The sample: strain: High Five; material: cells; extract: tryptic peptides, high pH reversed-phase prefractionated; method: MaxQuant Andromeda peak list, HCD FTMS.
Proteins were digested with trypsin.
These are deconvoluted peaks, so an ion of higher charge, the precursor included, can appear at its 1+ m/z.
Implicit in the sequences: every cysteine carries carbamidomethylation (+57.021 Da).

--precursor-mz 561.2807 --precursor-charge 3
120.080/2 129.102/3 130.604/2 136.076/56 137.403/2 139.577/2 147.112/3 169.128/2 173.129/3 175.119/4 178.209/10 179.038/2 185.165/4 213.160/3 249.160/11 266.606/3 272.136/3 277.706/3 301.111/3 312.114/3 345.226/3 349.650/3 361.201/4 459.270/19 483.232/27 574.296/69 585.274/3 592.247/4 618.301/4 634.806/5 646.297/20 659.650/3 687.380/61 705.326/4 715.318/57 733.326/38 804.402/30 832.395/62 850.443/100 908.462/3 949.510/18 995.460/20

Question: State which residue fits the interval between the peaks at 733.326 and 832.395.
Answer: The residue mass of valine (V) is 99.068, which matches the gap of 99.069.

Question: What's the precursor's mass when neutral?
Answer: Neutral mass: 1680.820 Da; formula: (m/z − 1.00728) × 3.

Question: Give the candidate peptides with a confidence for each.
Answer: RDPNYSVYLDNIGR [secure]

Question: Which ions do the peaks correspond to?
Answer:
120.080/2[none] 129.102/3[none] 130.604/2[none] 136.076/56[Y immonium] 137.403/2[none] 139.577/2[none] 147.112/3[none] 169.128/2[none] 173.129/3[none] 175.119/4[y1] 178.209/10[none] 179.038/2[none] 185.165/4[none] 213.160/3[none] 249.160/11[none] 266.606/3[none] 272.136/3[b2] 277.706/3[none] 301.111/3[none] 312.114/3[none] 345.226/3[y3] 349.650/3[none] 361.201/4[none] 459.270/19[y4] 483.232/27[b4] 574.296/69[y5] 585.274/3[none] 592.247/4[none] 618.301/4[a5] 634.806/5[none] 646.297/20[b5] 659.650/3[none] 687.380/61[y6] 705.326/4[none] 715.318/57[b6-H2O] 733.326/38[b6] 804.402/30[a7] 832.395/62[b7] 850.443/100[y7] 908.462/3[none] 949.510/18[y8] 995.460/20[b8]

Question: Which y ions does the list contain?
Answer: y1, y3, y4, y5, y6, y7 and y8.